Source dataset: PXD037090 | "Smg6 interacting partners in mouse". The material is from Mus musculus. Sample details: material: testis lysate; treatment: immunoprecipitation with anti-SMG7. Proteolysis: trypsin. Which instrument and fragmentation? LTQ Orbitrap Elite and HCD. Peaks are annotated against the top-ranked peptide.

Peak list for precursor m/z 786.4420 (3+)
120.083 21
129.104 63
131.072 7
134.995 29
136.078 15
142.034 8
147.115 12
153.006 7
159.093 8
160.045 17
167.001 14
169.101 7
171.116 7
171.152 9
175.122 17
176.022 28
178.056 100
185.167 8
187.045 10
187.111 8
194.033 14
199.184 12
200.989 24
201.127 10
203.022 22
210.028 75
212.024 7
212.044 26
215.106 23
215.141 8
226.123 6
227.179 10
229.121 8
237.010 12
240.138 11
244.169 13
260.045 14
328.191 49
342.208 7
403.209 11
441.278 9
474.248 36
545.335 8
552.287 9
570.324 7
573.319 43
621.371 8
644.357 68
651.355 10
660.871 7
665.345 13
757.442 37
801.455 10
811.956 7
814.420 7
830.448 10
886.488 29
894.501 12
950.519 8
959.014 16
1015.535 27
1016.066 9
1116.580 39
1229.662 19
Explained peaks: 175.122 (y1+ +R), 403.209 (y3+ +NN), 474.248 (y4+ +A), 573.319 (y5+ +V), 644.357 (y6+ +A), 757.442 (y7+ +L), 886.488 (y8+ +E), 1015.535 (y9+ +E), 1116.580 (y10+ +T), 1229.662 (y11+ +L), 830.448 (y15++), 894.501 (y16++ +K), 959.014 (y17++ +E), 215.106 (b2+ +VD), 328.191 (b3+ +L), 441.278 (b4+ +L), 570.324 (b5+ +E), 621.371 (b11++), 187.111 (a2+), 342.208 (DLL internal)
Sequence: VDLLEKSNTKLTEELAVANNR 90%
PTMs: none; Elemental formula: C100H173N29O36; Mass error: +18.8 ppm; Explained intensity: 39%; Bonds covered: 15 of 20; Source protein: Protein RUFY3 (Rufy3, Q9D394); Residues: 285-305; Measured neutral mass: 2356.304 Da; Order not shown by the fragments: V1-D2, S7-K10